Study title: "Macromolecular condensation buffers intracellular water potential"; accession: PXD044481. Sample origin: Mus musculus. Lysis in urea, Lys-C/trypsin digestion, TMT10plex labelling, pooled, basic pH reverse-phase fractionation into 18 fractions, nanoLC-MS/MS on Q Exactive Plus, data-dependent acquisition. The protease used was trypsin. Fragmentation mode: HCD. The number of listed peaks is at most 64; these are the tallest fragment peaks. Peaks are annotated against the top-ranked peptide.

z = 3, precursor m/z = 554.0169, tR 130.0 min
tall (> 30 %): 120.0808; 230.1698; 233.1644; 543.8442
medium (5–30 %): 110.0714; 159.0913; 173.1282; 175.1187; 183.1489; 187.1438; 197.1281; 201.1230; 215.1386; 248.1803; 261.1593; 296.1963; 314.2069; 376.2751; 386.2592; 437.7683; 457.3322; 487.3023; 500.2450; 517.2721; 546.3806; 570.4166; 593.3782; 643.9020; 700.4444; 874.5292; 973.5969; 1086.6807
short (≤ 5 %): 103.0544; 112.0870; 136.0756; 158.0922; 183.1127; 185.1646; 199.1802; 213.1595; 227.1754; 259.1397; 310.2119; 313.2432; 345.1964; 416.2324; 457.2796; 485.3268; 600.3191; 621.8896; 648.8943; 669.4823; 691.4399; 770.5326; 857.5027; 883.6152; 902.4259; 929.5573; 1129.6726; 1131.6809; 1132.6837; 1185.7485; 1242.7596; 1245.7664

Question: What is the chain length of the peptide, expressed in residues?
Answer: The peptide is 13 residues long.

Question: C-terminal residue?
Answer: Arginine (R)

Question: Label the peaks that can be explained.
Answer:
175.1187 → y1
517.2721 → y5
259.1397 → y5^2
874.5292 → y6
437.7683 → y6^2
973.5969 → y7
487.3023 → y7^2
1086.6807 → y8
543.8442 → y8^2
1185.7485 → y9
593.3782 → y9^2
643.9020 → y10^2
700.4444 → y11^2
261.1593 → b2
158.0922 → y1-NH3
500.2450 → y5-NH3
857.5027 → y6-NH3
691.4399 → y11-H2O^2
457.2796 → b4-H2O
233.1644 → a2
173.1282 → internal-TV-CO
183.1127 → internal-TV-H2O
185.1646 → internal-VL-CO
187.1438 → internal-LT-CO
197.1281 → internal-LT-H2O
199.1802 → internal-LL-CO
201.1230 → internal-TV
213.1595 → internal-VL
215.1386 → internal-LT
227.1754 → internal-LL
296.1963 → internal-LTV-H2O
314.2069 → internal-LTV
457.3322 → internal-VK[TMT6plex]
570.4166 → internal-LVK[TMT6plex]
669.4823 → internal-VLVK[TMT6plex]
112.0870 → Imm-R-NH3
120.0808 → Imm-F
230.1698 → tag ion

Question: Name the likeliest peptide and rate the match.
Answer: FLLTVLVK[TMT6plex]PSGTR (99%)